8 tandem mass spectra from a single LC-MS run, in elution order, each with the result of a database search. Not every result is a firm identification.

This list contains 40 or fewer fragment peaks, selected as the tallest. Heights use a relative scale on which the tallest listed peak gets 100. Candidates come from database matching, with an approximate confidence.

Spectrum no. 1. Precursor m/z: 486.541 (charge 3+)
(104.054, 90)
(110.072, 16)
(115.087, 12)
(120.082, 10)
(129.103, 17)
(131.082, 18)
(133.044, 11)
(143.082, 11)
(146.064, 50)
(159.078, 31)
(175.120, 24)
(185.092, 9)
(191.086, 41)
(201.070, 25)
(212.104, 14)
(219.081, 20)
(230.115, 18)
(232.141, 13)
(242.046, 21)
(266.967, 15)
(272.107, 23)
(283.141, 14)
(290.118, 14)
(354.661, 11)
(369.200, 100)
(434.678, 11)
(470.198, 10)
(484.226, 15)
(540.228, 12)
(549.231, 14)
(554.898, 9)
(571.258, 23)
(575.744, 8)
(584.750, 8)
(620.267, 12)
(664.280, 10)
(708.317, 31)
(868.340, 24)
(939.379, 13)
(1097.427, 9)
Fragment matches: 175.12 is y1 +R | 232.14 is y2 +G | 369.20 is y3 +H | 484.23 is y4 +D | 571.26 is y5 +S | 708.32 is y6 +H | 354.66 is y6++ | 868.34 is y7 +C(+57.02) | 434.68 is y7++ | 939.38 is y8 +A | 470.20 is y8++ | 549.23 is y10++ +GT | 584.75 is y11++ +A | 620.27 is y12++ +A | 219.08 is b2 +MS | 290.12 is b3 +A | 540.23 is y10-H2O++ | 575.74 is y11-H2O++ | 201.07 is b2-H2O | 272.11 is b3-H2O | 191.09 is a2 | 115.09 is int. AA-CO | 131.08 is int. SA-CO | 143.08 is int. AA | 159.08 is int. SA | 212.10 is int. SAA-H2O | 230.12 is int. SAA | 104.05 is M immonium | 110.07 is H immonium | 133.04 is C(cam) immonium
Leading candidate: MSAAGTAC(+57.02)HSDHGR [0.99]
Protein match: Carbon monoxide dehydrogenase (acsA, Q1PYY8) | Position in protein: 81-94

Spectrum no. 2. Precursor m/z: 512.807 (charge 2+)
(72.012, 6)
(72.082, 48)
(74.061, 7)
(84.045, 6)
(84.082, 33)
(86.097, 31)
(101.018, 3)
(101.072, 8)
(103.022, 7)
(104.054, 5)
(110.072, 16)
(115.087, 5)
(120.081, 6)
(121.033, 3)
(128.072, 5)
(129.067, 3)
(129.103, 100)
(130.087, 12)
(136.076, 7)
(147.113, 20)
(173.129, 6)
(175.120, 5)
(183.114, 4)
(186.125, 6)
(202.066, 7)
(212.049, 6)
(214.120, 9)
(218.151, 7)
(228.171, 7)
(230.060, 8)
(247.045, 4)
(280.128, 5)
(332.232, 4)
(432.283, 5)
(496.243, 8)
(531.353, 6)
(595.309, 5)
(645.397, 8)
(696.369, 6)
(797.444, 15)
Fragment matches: 147.11 is y1 +K | 797.44 is y7 | 228.17 is b2 +VK | 129.10 is y1-H2O | 130.09 is y1-NH3 | 72.08 is V immonium | 74.06 is T immonium | 84.08 is K-NH3 immonium | 86.10 is L/I immonium | 120.08 is F immonium
Leading candidate: VKTFTSTLK [0.90]
Protein match: Uncharacterized protein (KsCSTR_48360, Q1PVQ6) | Position in protein: 4-12

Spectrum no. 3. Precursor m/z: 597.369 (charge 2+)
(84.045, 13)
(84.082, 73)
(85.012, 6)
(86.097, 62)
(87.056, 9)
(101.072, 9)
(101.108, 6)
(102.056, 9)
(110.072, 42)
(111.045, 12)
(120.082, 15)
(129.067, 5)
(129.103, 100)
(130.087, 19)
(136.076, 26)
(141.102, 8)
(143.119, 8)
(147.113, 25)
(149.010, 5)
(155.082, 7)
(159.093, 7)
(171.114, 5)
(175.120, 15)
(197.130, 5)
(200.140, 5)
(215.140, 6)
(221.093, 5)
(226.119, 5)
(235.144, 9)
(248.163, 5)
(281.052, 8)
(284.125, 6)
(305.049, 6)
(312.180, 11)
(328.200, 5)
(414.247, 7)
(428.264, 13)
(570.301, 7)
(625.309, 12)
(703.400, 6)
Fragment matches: 147.11 is y1 +K | 129.10 is y1-H2O | 130.09 is y1-NH3 | 101.11 is a1 | 84.05 is E-H2O immonium | 84.08 is K-NH3 immonium | 86.10 is L/I immonium | 102.06 is E immonium | 110.07 is H immonium
Leading candidate: KLVDEHVLIK [0.60]

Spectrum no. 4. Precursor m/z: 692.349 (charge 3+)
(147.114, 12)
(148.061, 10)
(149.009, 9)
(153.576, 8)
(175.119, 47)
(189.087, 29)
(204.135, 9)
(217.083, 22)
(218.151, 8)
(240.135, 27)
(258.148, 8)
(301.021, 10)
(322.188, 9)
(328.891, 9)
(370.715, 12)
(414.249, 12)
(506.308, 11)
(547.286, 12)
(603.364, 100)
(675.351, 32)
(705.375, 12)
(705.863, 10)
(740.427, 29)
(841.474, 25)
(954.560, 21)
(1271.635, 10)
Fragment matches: 175.12 is y1 +R | 322.19 is y2 +F | 506.31 is y4 +AI | 603.36 is y5 +P | 740.43 is y6 +H | 370.72 is y6++ | 841.47 is y7 +T | 954.56 is y8 +L | 217.08 is b2 +SE | 189.09 is a2 | 240.14 is int. EK-H2O | 258.15 is int. EK
Leading candidate: SEEKKGM(+15.99)DAELTHPAIFR [0.90]
Protein match: Putative PQQ biosynthesis protein C (pqqC, Q1PYI1) | Position in protein: 86-103

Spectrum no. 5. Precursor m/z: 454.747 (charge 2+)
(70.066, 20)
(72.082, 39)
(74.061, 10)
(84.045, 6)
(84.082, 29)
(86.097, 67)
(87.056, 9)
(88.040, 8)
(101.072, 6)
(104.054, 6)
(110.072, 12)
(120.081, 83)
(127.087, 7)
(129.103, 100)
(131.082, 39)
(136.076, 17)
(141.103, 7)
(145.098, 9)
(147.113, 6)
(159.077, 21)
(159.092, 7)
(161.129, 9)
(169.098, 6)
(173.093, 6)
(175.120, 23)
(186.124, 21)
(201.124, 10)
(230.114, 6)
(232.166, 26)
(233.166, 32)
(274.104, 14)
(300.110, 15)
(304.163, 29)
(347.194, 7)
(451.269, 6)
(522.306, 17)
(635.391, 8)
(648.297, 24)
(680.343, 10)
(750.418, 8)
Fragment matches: 175.12 is y1 +R | 451.27 is y3 +LY | 522.31 is y4 +A | 635.39 is y5 +I | 750.42 is y6 +D | 159.08 is b2 +SA | 274.10 is b3 +D | 131.08 is a2 | 86.10 is L/I immonium | 88.04 is D immonium | 136.08 is Y immonium
Leading candidate: SADIALYR [0.99]

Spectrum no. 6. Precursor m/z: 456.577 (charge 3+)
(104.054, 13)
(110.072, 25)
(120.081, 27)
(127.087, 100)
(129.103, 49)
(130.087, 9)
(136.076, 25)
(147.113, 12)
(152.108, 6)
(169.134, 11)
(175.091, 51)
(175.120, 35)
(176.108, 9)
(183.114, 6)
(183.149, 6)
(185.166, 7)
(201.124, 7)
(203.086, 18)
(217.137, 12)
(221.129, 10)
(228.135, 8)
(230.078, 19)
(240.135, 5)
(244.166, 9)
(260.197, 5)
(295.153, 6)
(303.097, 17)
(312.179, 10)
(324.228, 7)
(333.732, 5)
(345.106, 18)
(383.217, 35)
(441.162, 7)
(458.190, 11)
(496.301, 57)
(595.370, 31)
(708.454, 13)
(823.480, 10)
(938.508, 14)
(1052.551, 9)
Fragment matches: 175.12 is y1 +R | 312.18 is y2 +H | 383.22 is y3 +A | 496.30 is y4 +I | 595.37 is y5 +V | 708.45 is y6 +L | 823.48 is y7 +D | 938.51 is y8 +D | 1052.55 is y9 +N | 203.09 is b2 +AM | 295.15 is y2-NH3 | 175.09 is a2 | 228.14 is int. IN | 230.08 is int. ND | 345.11 is int. NDD | 458.19 is int. INDD | 104.05 is M immonium | 110.07 is H immonium
Leading candidate: AMINDDLVIAHR [0.99]
Protein match: Pyruvate:ferredoxin (Flavodoxin) oxidoreductase (nifJ, Q1Q552) | Position in protein: 193-204

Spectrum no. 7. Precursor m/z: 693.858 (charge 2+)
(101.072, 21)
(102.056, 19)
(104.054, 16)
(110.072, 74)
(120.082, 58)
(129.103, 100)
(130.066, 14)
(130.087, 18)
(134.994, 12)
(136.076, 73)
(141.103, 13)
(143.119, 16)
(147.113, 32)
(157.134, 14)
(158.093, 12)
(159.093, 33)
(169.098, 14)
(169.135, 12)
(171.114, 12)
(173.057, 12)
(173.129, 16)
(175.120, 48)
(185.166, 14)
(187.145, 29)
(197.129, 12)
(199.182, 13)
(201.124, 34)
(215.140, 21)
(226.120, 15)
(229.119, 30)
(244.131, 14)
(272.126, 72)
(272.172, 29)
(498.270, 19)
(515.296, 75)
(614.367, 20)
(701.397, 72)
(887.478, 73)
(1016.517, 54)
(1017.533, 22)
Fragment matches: 175.12 is y1 +R | 515.30 is y5 | 614.37 is y6 +V | 701.40 is y7 +S | 887.48 is y8 +W | 1016.52 is y9 +E | 173.06 is b2 +GD | 272.13 is b3 +V | 158.09 is y1-NH3 | 498.27 is y5-NH3 | 244.13 is a3 | 169.14 is int. VP-CO | 197.13 is int. VP | 201.12 is int. VE-CO | 229.12 is int. VE | 102.06 is E immonium | 159.09 is W immonium
Leading candidate: GDVVEWSVPSGVR [0.99]
Protein match: Regulator of nucleoside diphosphate kinase (rnk, Q1PZ96) | Position in protein: 108-120

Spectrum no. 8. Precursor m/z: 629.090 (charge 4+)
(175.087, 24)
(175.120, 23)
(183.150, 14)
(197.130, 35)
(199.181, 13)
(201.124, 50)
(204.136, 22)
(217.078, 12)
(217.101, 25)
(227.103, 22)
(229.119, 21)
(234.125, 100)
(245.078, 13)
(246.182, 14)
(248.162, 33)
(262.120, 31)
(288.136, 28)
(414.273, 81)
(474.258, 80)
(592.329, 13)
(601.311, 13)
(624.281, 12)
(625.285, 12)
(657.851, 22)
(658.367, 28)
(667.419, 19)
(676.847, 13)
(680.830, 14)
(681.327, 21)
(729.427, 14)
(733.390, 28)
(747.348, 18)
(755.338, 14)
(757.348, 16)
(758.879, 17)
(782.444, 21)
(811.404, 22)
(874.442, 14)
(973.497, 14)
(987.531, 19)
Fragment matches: 248.16 is y2 +TK | 474.26 is y4 +PE | 729.43 is y7 +AAL | 973.50 is y9 +DE | 874.44 is b7 | 987.53 is b8 +I | 592.33 is b10++ +PV | 657.85 is b11++ +M | 229.12 is y4-NH3++
Leading candidate: RYPVKDDIPVMLIDEAALPETK [0.90]
Protein match: UPF0434 protein KsCSTR_07630 (KsCSTR_07630, Q1PZI0) | Position in protein: 34-55

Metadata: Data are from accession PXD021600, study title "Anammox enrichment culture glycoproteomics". Organisms in this study: Candidatus Kuenenia stuttgartensis and Candidatus Brocadia sapporoensis. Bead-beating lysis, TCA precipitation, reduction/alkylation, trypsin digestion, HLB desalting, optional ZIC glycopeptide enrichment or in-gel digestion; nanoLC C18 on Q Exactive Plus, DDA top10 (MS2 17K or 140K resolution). The sample: material: enrichment culture biomass. Proteolysis was carried out with trypsin. Fragmentation = HCD.